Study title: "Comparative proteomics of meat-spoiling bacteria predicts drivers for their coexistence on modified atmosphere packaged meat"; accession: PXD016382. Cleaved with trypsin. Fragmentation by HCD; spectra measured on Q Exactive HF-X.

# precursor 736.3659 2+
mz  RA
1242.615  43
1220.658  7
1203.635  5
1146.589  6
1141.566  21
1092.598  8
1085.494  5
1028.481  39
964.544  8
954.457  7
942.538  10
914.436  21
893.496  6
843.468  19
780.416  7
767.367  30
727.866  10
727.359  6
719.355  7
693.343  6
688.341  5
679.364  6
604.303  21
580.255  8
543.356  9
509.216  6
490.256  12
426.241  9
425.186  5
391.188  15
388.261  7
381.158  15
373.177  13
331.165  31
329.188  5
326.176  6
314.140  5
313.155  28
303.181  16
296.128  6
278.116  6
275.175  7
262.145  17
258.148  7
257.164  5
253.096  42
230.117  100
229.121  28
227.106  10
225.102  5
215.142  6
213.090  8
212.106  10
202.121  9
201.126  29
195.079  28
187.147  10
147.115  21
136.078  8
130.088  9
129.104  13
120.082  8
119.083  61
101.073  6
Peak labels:
ion	m/z
y1	147.115
y2	262.145
y3	391.188
y4	490.256
y5	604.303
y6	767.367
y7	914.436
y8	1028.481
y9	1141.566
y10	1242.615
b2	230.117
b3	331.165
y1-H2O	129.104
y1-NH3	130.088
y3-H2O	373.177
b2-H2O	212.106
b2-NH3	213.090
b3-H2O	313.155
b3-NH3	314.140
b4-H2O	426.241
b6-NH3	688.341
a2	202.121
prec-H2O++	727.359
int TL-CO	187.147
int VE-CO	201.126
int TL	215.142
int VE	229.121
int YN	278.116
int TLN	329.188
int NFY	425.186
imm(Q)	101.073
imm(F)	120.082
imm(Y)	136.078
Best hit: TQTLNFYNVEDK
Probability correct: 99%
Mods: none
Molecular formula: C65H98N16O23
Matched intensity: 63%
Precursor neutral mass: 1470.717 Da
Order not fixed by the main ion series: T1-Q2
Probable second peptide in the scan: DHQQAINFMLQK (2+, m/z 736.88): b2 253.096, y2 275.175, b3 381.158, y3 388.261, b4 509.216, b5 580.255, b6 693.343, y6 780.416, b8 954.457, y8 964.544, b9 1085.494, y9 1092.598, y10 1220.658